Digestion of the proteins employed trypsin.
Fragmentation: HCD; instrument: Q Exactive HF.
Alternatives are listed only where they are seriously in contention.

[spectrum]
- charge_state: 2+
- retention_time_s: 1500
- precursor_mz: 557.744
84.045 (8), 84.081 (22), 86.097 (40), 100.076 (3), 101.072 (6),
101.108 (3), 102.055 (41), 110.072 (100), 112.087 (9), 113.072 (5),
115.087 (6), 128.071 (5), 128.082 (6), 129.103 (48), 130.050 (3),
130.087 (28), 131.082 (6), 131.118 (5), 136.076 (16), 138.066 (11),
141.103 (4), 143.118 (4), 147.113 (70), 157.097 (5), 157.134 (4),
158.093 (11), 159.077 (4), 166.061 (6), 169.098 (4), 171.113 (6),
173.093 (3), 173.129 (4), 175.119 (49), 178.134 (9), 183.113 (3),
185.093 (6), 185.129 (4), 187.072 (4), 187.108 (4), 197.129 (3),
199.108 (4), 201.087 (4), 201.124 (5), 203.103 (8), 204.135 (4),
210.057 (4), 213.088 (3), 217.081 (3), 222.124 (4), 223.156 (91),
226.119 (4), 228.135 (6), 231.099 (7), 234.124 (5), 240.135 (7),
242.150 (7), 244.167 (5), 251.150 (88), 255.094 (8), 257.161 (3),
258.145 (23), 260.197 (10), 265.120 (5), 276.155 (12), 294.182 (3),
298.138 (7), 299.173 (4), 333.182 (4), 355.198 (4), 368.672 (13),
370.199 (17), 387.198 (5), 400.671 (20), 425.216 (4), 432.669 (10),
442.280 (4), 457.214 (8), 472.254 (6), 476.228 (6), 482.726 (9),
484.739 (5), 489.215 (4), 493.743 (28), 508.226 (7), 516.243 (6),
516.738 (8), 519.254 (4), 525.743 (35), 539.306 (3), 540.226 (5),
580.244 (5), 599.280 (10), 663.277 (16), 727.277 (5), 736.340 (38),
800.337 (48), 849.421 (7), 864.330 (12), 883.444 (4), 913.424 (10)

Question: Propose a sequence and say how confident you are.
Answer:
1. HLHM(ox)EM(ox)ER, probability 0.99

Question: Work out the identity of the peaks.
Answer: 175.119 -> y1 +R | 580.244 -> y4 +EM(ox)E | 727.277 -> y5 +M(ox) | 864.330 -> y6 +H | 432.669 -> y6++ | 489.215 -> y7++ +L | 251.150 -> b2 +HL | 158.093 -> y1-NH3 | 387.198 -> y3-CH4SO | 516.243 -> y4-CH4SO | 663.277 -> y5-CH4SO | 800.337 -> y6-CH4SO | 400.671 -> y6-CH4SO++ | 913.424 -> y7-CH4SO | 457.214 -> y7-CH4SO++ | 370.199 -> b3-H2O | 223.156 -> a2 | 525.743 -> parent-CH4SO++ | 84.045 -> Imm-E-H2O | 86.097 -> Imm-L/I | 102.055 -> Imm-E | 110.072 -> Imm-H | 112.087 -> Imm-R-NH3

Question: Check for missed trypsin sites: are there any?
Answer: Missed sites: 0.